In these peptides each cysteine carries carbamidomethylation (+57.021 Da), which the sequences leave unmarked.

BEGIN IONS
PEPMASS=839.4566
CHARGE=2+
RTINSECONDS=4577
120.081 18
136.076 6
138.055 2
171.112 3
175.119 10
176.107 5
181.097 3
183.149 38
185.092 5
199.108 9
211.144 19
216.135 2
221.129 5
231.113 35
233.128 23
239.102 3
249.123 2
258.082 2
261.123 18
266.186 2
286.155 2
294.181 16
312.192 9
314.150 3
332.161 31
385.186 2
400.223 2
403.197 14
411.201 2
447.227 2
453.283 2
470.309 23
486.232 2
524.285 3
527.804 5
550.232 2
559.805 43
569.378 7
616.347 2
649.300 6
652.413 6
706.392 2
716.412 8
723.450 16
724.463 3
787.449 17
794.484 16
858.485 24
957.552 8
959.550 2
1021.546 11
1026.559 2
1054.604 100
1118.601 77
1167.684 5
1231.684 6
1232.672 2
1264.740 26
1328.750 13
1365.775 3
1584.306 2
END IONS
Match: FTTPLPYAAM[Oxidation]VPVVR (confidence 0.99)
Error: +1.6 ppm
Matched intensity: 94%
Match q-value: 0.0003
Species: Dreissena polymorpha
Order taken from the database: F1-T2, P12-V14
Fragment assignments:
120.081	imm(F)
136.076	imm(Y)
171.112	int. TP-28
175.119	y1
181.097	int. TP-18
183.149	int. PL-28
199.108	int. TP
211.144	int. PL
221.129	a2
231.113	b2-18
233.128	int. PY-28
249.123	b2
261.123	int. PY
294.181	int. TPL-18
312.192	int. TPL
332.161	b3-18
403.197	int. PYAA
447.227	b4
453.283	y4-17
470.309	y4
527.804	y10-64^2
550.232	int. PYAAM[Oxidation]
559.805	y10^2
569.378	y5
616.347	y11^2
649.300	int. PYAAM[Oxidation]V
652.413	y6-64
706.392	y13-18^2
716.412	y6
723.450	y7-64
787.449	y7
794.484	y8-64
858.485	y8
957.552	y9-64
1021.546	y9
1054.604	y10-64
1118.601	y10
1167.684	y11-64
1231.684	y11
1264.740	y12-64
1328.750	y12

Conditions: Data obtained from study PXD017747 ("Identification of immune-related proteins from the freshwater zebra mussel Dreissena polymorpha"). Origin (species): Dreissena polymorpha. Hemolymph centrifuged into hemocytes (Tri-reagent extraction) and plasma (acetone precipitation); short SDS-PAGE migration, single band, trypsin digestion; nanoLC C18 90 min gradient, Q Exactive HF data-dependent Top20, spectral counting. Cleavage enzyme: trypsin. Which instrument? Q Exactive HF.